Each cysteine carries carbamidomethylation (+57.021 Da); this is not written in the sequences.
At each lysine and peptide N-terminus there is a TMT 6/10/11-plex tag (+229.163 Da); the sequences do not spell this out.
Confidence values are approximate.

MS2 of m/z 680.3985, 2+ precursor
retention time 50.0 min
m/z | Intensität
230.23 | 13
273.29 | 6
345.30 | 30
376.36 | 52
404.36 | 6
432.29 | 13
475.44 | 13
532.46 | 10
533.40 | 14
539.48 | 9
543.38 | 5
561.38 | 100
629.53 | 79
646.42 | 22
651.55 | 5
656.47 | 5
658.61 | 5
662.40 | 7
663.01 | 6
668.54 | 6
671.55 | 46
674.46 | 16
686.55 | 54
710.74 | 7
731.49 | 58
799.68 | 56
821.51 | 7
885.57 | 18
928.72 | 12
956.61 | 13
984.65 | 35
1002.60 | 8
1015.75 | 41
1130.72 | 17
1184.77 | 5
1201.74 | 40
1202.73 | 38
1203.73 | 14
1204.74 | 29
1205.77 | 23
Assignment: DSELGPGVK, 0.99
Formula: C54[13C]8H104N12[15N]2O19 | Intensity explained: 75% | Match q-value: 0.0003 | Protein match: Formin-like protein 1 (FMNL1, O95466) | Protein positions: 623-631 | Measured neutral mass: 1358.782 Da | Stretches of unproven order: none
Ion assignments: 345.30 is b1; 376.36 is y1; 404.36 is a2; 432.29 is b2; 475.44 is y2; 532.46 is y3; 533.40 is a3; 543.38 is b3-H2O; 561.38 is b3; 629.53 is y4; 646.42 is a4; 656.47 is b4-H2O; 668.54 is y5-H2O; 671.55 is prec-H2O 2+; 674.46 is b4; 686.55 is y5; 731.49 is b5; 799.68 is y6; 885.57 is b7; 928.72 is y7; 956.61 is a8; 984.65 is b8; 1015.75 is y8

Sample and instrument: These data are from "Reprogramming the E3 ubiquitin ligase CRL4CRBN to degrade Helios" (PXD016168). The specimen is from Homo sapiens. Conditions of this sample: run type: fraction series; strain: Jurkat; material: cells; health: T-cell acute lymphoblastic leukemia cell line; time: 4 hours; tmt channels: vehicle (DMSO) x3, ALV1 1 µM, ALV2 1 µM; fraction: 13. The proteins had been digested by trypsin. Acquisition: CID on Orbitrap Fusion Lumos. The fragment scans are low resolution (about ±0.5 m/z).